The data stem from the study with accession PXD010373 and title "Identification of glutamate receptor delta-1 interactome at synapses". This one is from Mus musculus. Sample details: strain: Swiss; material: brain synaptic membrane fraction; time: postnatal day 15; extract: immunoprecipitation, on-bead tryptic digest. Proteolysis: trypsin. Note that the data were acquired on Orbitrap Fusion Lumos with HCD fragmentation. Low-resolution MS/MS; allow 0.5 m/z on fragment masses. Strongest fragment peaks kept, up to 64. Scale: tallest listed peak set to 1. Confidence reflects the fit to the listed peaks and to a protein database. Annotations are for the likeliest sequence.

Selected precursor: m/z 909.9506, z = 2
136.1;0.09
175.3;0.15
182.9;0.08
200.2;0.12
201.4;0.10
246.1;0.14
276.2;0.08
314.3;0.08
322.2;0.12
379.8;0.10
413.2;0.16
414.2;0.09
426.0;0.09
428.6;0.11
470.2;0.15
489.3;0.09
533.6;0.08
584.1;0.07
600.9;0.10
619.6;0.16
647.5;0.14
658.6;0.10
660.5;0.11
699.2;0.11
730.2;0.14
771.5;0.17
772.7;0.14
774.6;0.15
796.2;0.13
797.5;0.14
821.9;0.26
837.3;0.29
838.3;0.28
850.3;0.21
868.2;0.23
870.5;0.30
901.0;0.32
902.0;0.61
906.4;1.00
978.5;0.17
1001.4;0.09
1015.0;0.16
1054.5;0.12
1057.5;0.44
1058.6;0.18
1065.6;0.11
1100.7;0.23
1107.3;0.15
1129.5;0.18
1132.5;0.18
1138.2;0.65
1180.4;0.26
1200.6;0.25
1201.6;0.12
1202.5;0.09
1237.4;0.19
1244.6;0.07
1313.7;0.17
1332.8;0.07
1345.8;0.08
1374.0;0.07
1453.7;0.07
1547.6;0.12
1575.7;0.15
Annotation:
- y2 +EK, 276.2
- y3 +H, 413.2
- y7, 771.5
- y9 +DD, 1001.4
- y10 +K, 1129.5
- y11 +A, 1200.6
- y11^2+, 600.9
- y12 +I, 1313.7
- y14 +SF, 1547.6
- y14^2+, 774.6
- b6, 619.6
- parent-H2O^2+, 901.0
- y11 isotope, 1201.6
Candidate sequences:
* GTLSFIAKDDEGATHEK | 0.98
Molecular formula: C78H123N21O29
Calculated monoisotopic mass: 1817.8796 Da
Mass error: +3.9 ppm
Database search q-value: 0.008
Measured neutral mass: 1817.887 Da